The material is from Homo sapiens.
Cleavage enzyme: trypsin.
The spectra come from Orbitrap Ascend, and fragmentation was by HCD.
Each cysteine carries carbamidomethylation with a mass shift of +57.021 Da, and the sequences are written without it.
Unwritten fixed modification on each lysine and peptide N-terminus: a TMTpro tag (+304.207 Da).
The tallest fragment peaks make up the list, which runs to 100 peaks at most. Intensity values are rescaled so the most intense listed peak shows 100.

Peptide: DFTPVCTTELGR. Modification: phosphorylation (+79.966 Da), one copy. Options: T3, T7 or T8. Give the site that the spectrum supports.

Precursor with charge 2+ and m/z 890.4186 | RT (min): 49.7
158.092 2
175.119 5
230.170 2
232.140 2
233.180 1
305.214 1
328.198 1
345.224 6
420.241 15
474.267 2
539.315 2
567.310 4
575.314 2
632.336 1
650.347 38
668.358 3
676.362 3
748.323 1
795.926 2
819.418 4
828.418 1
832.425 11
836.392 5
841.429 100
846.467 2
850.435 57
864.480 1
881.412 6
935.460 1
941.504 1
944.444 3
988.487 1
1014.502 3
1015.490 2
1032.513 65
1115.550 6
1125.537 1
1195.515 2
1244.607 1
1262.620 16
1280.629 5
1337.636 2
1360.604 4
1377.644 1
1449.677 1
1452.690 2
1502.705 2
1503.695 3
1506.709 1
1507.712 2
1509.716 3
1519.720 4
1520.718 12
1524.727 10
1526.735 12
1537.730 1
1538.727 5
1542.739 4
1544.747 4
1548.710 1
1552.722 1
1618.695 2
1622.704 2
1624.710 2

Assigned site T3: DFT[Phospho]PVCTTELGR. The evidence from y6 at 676.362, y7 at 836.392 and y9 at 1032.513 fits T3 and not T7. Localization to T3 is in line with y6 at 676.362, y7 at 836.392 and y9 at 1032.513; localization to T8 is not.

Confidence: 99%
Peak identities:
m/z 175.119: y1
m/z 232.140: y2
m/z 345.224: y3
m/z 474.267: y4
m/z 575.314: y5
m/z 676.362: y6
m/z 836.392: y7
m/z 935.460: y8
m/z 1032.513: y9
m/z 1360.604: y11
m/z 420.241: b1
m/z 567.310: b2
m/z 748.323: b3
m/z 944.444: b5
m/z 1548.710: b10
m/z 158.092: y1-NH3
m/z 328.198: y3-NH3
m/z 1014.502: y9-H2O
m/z 1015.490: y9-NH3
m/z 1115.550: y10-H3PO4
m/z 1195.515: y10-H2O
m/z 1262.620: y11-H3PO4
m/z 650.347: b3-H3PO4
m/z 846.467: b5-H3PO4
m/z 1337.636: b9-H3PO4
m/z 539.315: a2
m/z 841.429: precursor-H3PO4^2+
m/z 881.412: precursor-H2O^2+
m/z 305.214: tag ion